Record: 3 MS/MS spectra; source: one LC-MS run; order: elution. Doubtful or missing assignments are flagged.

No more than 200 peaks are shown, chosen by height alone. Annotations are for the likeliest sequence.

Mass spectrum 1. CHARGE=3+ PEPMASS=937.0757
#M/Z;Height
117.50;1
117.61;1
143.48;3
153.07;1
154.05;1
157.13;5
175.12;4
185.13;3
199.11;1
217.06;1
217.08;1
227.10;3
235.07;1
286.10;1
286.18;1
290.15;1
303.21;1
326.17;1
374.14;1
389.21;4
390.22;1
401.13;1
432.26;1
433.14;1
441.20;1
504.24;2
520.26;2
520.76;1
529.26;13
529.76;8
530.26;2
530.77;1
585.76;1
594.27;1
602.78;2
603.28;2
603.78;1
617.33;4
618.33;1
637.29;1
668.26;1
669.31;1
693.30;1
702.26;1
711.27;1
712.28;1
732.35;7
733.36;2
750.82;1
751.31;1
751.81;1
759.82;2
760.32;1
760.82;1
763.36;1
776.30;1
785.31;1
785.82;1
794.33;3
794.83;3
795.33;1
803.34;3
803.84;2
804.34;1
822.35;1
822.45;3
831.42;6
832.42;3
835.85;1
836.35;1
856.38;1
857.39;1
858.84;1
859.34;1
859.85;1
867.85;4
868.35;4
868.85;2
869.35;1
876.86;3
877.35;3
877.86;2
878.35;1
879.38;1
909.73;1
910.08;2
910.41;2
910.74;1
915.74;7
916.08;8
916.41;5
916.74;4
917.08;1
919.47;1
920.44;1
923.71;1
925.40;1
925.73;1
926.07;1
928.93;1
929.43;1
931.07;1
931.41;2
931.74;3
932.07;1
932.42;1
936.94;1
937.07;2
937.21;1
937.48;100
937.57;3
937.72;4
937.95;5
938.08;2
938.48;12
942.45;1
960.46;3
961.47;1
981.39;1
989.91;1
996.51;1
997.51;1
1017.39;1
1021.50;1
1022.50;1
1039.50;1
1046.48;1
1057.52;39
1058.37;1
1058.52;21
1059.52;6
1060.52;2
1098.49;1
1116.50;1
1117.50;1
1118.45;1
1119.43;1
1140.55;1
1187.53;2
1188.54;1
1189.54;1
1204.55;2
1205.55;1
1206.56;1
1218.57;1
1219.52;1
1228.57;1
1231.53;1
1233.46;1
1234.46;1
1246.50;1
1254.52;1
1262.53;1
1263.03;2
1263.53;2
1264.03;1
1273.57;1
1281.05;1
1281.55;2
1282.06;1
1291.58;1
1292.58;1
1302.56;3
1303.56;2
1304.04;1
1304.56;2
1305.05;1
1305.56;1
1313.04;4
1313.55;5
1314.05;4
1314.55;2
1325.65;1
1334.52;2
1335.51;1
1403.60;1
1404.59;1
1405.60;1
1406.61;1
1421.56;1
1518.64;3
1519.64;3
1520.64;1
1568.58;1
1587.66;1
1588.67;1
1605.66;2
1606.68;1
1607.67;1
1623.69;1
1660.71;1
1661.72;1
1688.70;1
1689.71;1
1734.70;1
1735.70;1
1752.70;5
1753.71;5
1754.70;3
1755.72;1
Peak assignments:
157.13 a2
175.12 y1
185.13 b2
199.11 int(PE-CO)
217.06 int(SM[+15.9949]-H2O)
217.08 int(DT)
227.10 int(PE)
235.07 int(SM[+15.9949])
286.10 int(TS[-18.0106]D)
286.18 b3
290.15 y2
326.17 int(PEV)
374.14 int(M[+15.9949]PE)
389.21 y3
390.22 y3 iso1
401.13 int(TS[-18.0106]DD)
441.20 int(PEVD)
504.24 y4
520.26 y9-H2O 2+
520.76 y9-H2O 2+ iso1
529.26 y9 2+
529.76 y9 2+ iso1
530.26 y9 2+ iso2
530.77 y9 2+ iso3
594.27 b11 2+
602.78 y10 2+
603.28 y10 2+ iso1
603.78 y10 2+ iso2
617.33 y5
618.33 y5 iso1
637.29 y11-H2O 2+
669.31 int(PEVDLD)
693.30 b13-H2O 2+
732.35 y6
733.36 y6 iso1
750.82 b14-H2O 2+
751.31 b14-H2O 2+ iso1
751.81 b14-H2O 2+ iso2
759.82 b14 2+
760.32 b14 2+ iso1
760.82 b14 2+ iso2
794.33 b15-H2O 2+
794.83 b15-H2O 2+ iso1
795.33 b15-H2O 2+ iso2
803.34 b15 2+
803.84 b15 2+ iso1
804.34 b15 2+ iso2
831.42 y7
832.42 y7 iso1
856.38 b8
867.85 b16-H2O 2+
868.35 b16-H2O 2+ iso1
868.85 b16-H2O 2+ iso2
869.35 b16-H2O 2+ iso3
876.86 b16 2+
877.35 b16 2+ iso1
877.86 b16 2+ iso2
878.35 b16 2+ iso3
915.74 prec-CH4SO 3+
916.08 prec-CH4SO 3+ iso1
916.41 prec-CH4SO 3+ iso2
916.74 prec-CH4SO 3+ iso3
931.07 prec-H2O 3+
931.41 prec-H2O 3+ iso1
931.74 prec-H2O 3+ iso2
932.07 prec-H2O 3+ iso3
937.07 prec 3+
942.45 y8-H2O
960.46 y8
961.47 y8 iso1
981.39 b18-NH3 2+
989.91 b18 2+
1039.50 y9-H2O
1046.48 y18-H2O 2+
1057.52 y9
1058.52 y9 iso1
1059.52 y9 iso2
1060.52 y9 iso3
1098.49 b10-H2O
1116.50 b10
1117.50 b10 iso1
1140.55 y10-CH4SO
1187.53 b11
1188.54 b11 iso1
1189.54 b11 iso2
1204.55 y10
1205.55 y10 iso1
1206.56 y10 iso2
1262.53 y22 2+
1263.03 y22 2+ iso1
1263.53 y22 2+ iso2
1264.03 y22 2+ iso3
1273.57 y11-H2O
1281.05 y23-CH4SO 2+
1281.55 y23-CH4SO 2+ iso1
1282.06 y23-CH4SO 2+ iso2
1291.58 y11
1292.58 y11 iso1
1302.56 b12
1303.56 b12 iso1
1304.04 y23-H2O 2+
1304.56 b12 iso2
1305.56 b12 iso3
1313.04 y23 2+
1313.55 y23 2+ iso1
1314.05 y23 2+ iso2
1314.55 y23 2+ iso3
1403.60 b13
1404.59 b13 iso1
1405.60 b13 iso2
1406.61 y12
1518.64 b14
1519.64 b14 iso1
1520.64 b14 iso2
1587.66 b15-H2O
1588.67 b15-H2O iso1
1605.66 b15
1606.68 b15 iso1
1607.67 b15 iso2
1688.70 b16-CH4SO
1734.70 b16-H2O
1735.70 b16-H2O iso1
1752.70 b16
1753.71 b16 iso1
1754.70 b16 iso2
1755.72 b16 iso3
ID: ALTS[-18.0106]DDDRPYADTDSM[+15.9949]PEVDLDVDR
Assignment confidence: 25%
Other possibilities: ALTSDDD[-18.0106]RPYADTDSM[+15.9949]PEVDLDVDR, 20%; ALTSD[-18.0106]DDRPYADTDSM[+15.9949]PEVDLDVDR, 20%; ALTSDD[-18.0106]DRPYADTDSM[+15.9949]PEVDLDVDR, 20%

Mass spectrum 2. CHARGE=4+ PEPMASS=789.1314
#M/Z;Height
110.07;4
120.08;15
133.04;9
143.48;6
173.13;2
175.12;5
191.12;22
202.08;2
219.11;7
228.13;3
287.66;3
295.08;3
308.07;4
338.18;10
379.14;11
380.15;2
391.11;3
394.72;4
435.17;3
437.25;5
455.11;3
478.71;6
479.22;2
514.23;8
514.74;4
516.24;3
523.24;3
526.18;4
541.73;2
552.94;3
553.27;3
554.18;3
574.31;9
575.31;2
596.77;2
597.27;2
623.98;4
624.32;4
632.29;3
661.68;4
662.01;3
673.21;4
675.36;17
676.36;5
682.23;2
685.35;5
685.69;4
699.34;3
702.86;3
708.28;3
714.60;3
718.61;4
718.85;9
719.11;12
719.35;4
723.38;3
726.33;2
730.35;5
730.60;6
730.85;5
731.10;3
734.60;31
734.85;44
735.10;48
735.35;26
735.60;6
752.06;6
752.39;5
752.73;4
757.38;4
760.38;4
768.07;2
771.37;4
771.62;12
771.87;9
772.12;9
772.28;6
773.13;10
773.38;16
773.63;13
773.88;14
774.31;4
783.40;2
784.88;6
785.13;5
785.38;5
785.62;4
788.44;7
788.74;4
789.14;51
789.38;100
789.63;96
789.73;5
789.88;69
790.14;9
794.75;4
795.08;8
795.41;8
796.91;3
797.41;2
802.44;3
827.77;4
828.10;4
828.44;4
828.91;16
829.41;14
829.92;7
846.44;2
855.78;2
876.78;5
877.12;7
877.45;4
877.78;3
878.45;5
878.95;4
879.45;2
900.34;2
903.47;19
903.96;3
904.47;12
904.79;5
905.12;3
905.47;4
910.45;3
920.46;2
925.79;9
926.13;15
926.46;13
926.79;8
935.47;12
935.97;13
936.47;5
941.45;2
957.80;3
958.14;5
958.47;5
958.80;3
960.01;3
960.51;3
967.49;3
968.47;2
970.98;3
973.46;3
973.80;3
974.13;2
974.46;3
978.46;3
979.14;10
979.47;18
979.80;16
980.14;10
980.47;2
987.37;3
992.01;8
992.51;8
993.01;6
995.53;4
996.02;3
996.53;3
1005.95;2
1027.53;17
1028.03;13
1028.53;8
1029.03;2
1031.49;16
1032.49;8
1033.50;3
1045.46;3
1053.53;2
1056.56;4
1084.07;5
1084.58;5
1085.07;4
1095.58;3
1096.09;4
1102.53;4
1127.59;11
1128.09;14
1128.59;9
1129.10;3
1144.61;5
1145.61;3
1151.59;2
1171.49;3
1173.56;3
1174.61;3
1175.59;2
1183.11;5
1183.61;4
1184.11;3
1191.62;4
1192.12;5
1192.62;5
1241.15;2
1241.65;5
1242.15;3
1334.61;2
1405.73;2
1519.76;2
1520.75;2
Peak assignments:
110.07 Imm-H
120.08 Imm-F
133.04 Imm-C(cam)
175.12 y1
191.12 a2
219.11 b2
228.13 int(VQ)
287.66 y4 2+
295.08 int(MM[+31.9898])
338.18 y2
379.14 b3
380.15 b3 iso1
394.72 y6 2+
437.25 y3
455.11 int(C[+57.0215]MM[+31.9898])
552.94 y13 3+
553.27 y13 3+ iso1
554.18 int(C[+57.0215]MM[+31.9898]V)
574.31 y4
575.31 y4 iso1
623.98 y15 3+
624.32 y15 3+ iso1
661.68 y16 3+
662.01 y16 3+ iso1
673.21 b5
675.36 y5
676.36 y5 iso1
685.35 y17 3+
685.69 y17 3+ iso1
702.86 y11 2+
734.60 y24 4+
734.85 y24 4+ iso1
735.10 y24 4+ iso2
735.35 y24 4+ iso3
752.06 y19 3+
760.38 y12 2+
771.37 y25 4+
771.62 y25 4+ iso1
771.87 y25 4+ iso2
772.12 y25 4+ iso3
772.28 b6
773.13 prec-CH4SO 4+
773.38 prec-CH4SO 4+ iso1
773.63 prec-CH4SO 4+ iso2
773.88 prec-CH4SO 4+ iso3
784.88 prec-NH3 4+
785.13 prec-NH3 4+ iso1
785.38 prec-NH3 4+ iso2
785.62 prec-NH3 4+ iso3
794.75 y20 3+
795.08 y20 3+ iso1
795.41 y20 3+ iso2
796.91 y13-CH4SO 2+
797.41 y13-CH4SO 2+ iso1
827.77 y21 3+
828.10 y21 3+ iso1
828.44 y21 3+ iso2
828.91 y13 2+
829.41 y13 2+ iso1
829.92 y13 2+ iso2
878.45 y14 2+
878.95 y14 2+ iso1
879.45 y14 2+ iso2
900.34 b7
903.47 y7
904.47 y7 iso1
905.47 y7 iso2
925.79 y23 3+
926.13 y23 3+ iso1
926.46 y23 3+ iso2
926.79 y23 3+ iso3
935.47 y15 2+
935.97 y15 2+ iso1
936.47 y15 2+ iso2
960.01 y16-CH4SO 2+
960.51 y16-CH4SO 2+ iso1
979.14 y24 3+
979.47 y24 3+ iso1
979.80 y24 3+ iso2
980.14 y24 3+ iso3
987.37 b8
992.01 y16 2+
992.51 y16 2+ iso1
993.01 y16 2+ iso2
995.53 y17-CH4SO 2+
1027.53 y17 2+
1028.03 y17 2+ iso1
1028.53 y17 2+ iso2
1029.03 y17 2+ iso3
1084.07 y18 2+
1084.58 y18 2+ iso1
1085.07 y18 2+ iso2
1095.58 y19-CH4SO 2+
1096.09 y19-CH4SO 2+ iso1
1127.59 y19 2+
1128.09 y19 2+ iso1
1128.59 y19 2+ iso2
1129.10 y19 2+ iso3
1144.61 y9
1145.61 y9 iso1
1171.49 b10
1183.11 y20-NH3 2+
1183.61 y20-NH3 2+ iso1
1184.11 y20-NH3 2+ iso2
1191.62 y20 2+
1192.12 y20 2+ iso1
1192.62 y20 2+ iso2
1241.15 y21 2+
1241.65 y21 2+ iso1
1242.15 y21 2+ iso2
1519.76 y12
1520.75 y12 iso1
ID: AFC[+57.0215]MM[+31.9898]VQSLAINVHDLM[+15.9949]LQDITHVYR
Assignment confidence: 55%
Other possibilities: AFC[+57.0215]M[+31.9898]MVQSLAINVHDLM[+15.9949]LQDITHVYR, 35%

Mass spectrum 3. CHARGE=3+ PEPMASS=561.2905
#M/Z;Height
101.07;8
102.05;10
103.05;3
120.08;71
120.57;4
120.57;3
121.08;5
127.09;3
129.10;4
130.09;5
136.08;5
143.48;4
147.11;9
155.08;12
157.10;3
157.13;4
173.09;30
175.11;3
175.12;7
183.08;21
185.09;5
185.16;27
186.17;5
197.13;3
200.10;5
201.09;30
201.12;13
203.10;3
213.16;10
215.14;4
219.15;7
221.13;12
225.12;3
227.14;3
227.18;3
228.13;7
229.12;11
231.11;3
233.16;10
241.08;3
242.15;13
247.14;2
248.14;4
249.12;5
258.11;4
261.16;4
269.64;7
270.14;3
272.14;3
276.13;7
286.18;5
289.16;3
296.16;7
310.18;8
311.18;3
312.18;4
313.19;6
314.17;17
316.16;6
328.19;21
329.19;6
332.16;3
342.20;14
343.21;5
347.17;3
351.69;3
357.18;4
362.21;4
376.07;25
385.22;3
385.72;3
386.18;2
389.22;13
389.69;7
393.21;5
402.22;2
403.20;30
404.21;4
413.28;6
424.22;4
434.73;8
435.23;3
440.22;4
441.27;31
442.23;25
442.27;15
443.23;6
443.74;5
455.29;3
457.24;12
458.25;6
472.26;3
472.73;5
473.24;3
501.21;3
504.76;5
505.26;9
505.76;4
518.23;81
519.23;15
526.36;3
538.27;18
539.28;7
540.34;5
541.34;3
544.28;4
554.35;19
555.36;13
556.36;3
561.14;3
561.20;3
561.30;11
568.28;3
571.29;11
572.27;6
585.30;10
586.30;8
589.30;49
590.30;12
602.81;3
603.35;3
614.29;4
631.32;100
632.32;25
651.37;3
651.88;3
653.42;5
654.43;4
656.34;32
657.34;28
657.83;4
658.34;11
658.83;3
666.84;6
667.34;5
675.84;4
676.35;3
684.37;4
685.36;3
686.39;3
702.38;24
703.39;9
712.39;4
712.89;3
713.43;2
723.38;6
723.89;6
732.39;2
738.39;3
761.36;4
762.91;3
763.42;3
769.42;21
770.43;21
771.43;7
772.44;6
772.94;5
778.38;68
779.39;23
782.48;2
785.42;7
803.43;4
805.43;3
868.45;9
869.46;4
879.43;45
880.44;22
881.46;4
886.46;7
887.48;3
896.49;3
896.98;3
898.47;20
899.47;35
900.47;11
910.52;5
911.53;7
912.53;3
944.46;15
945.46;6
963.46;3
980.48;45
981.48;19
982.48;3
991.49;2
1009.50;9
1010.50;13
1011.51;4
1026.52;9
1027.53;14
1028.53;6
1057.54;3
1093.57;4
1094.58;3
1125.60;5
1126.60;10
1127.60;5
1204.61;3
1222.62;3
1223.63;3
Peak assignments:
101.07 Imm-Q
102.05 a1
120.08 Imm-F
121.08 Imm-F iso1
173.09 a2
175.11 int(TT-CO)
175.12 y1
183.08 b2-H2O
185.09 int(TT-H2O)
197.13 int(LT-H2O)
201.09 b2
201.12 int(LD-CO)
203.10 int(TT)
215.14 int(LT)
221.13 int(TF-CO)
229.12 int(LD)
231.11 int(TF-H2O)
233.16 int(FL-CO)
242.15 int(IQ)
248.14 int(QF-CO)
249.12 int(TF)
261.16 int(FL)
272.14 y2-NH3
276.13 int(QF)
286.18 a3
289.16 y2
296.16 b3-H2O
313.19 int(AIQ)
314.17 b3
316.16 y5 2+
362.21 int(FLT)
386.18 y3-NH3
389.22 int(IQF)
389.69 y6 2+
403.20 y3
404.21 y3 iso1
424.22 b4-H2O
440.22 y7 2+
442.23 b4
443.23 b4 iso1
501.21 y4-NH3
518.23 y4
519.23 y4 iso1
571.29 b5-H2O
572.27 b5-NH3
589.30 b5
590.30 b5 iso1
614.29 y5-NH3
631.32 y5
632.32 y5 iso1
675.84 y11-H2O 2+
676.35 y11-H2O 2+ iso1
684.37 b6-H2O
685.36 b6-NH3
702.38 b6
703.39 b6 iso1
732.39 y12-H2O 2+
761.36 y6-NH3
778.38 y6
779.39 y6 iso1
785.42 b7-H2O
803.43 b7
879.43 y7
880.44 y7 iso1
886.46 b8-H2O
963.46 y8-NH3
980.48 y8
981.48 y8 iso1
982.48 y8 iso2
1093.57 y9
1094.58 y9 iso1
1222.62 y10-H2O
1223.63 y10-H2O iso1
ID: [+42.0106]-SAIQFLTTFLDNNR
Assignment confidence: 80%
Other possibilities: none

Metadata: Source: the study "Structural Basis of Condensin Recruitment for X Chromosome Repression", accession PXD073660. Sample from Caenorhabditis elegans. Recorded for this sample: treatment: BS3 cross-linking; dose: 0.5 mM BS3; extract: in-gel trypsin digest of cross-linked bands. Proteolytic enzyme: trypsin. Measurements were performed with Orbitrap Ascend as the instrument.